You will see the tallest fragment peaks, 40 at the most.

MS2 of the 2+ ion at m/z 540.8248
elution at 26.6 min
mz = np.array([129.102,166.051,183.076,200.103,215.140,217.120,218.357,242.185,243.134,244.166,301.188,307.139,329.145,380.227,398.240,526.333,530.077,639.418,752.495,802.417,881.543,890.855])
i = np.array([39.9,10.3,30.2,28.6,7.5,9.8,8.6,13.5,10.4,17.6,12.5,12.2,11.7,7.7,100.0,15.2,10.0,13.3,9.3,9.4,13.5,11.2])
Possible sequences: {"AQEIIKPGPK": "about even", "AQEILKPGPK": "about even"}
Observed mass: 1079.635 Da
Annotation (top candidate):
129.10  y1-H2O
183.08  b2-NH3
200.10  b2
215.14  internal EI-CO
242.19  internal IK
243.13  internal EI
244.17  y2
301.19  y3
329.15  b3
380.23  y4-H2O
398.24  y4
526.33  y5
639.42  y6
752.50  y7
881.54  y8

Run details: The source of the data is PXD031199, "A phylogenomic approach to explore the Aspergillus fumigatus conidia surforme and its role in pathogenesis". The sample: material: conidial surface peptides (trypsin shaving); medium: potato dextrose agar. Digestion enzyme: trypsin. MS used: Q Exactive HF.